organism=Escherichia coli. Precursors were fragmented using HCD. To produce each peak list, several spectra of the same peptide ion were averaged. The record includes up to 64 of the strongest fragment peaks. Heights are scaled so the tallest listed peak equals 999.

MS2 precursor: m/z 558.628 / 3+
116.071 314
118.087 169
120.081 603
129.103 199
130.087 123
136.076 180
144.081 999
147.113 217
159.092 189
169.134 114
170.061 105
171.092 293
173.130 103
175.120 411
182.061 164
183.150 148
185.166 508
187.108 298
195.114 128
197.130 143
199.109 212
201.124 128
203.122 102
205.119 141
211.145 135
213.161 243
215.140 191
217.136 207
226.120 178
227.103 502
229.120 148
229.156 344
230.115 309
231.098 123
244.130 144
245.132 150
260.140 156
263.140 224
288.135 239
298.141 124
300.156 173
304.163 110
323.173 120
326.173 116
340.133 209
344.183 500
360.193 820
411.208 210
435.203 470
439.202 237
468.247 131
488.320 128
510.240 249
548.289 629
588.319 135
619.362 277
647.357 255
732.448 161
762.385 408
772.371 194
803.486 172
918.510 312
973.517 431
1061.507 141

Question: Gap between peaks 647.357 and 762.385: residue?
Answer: For a gap of 115.028, the match is aspartate (D), with residue mass 115.027.

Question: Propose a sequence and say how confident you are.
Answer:
1. VITWIGNGADVLMER - 0.99

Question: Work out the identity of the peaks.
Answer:
| m/z | ion |
|---|---|
| 548.289 | y4 |
| 185.166 | a2 |
| 435.203 | y3 |
| 175.120 | y1 |
| 762.385 | y6 |
| 647.357 | y5 |
| 213.161 | b2 |
| 159.092 | imm(W) |
| 1061.507 | y10 |
| 304.163 | y2 |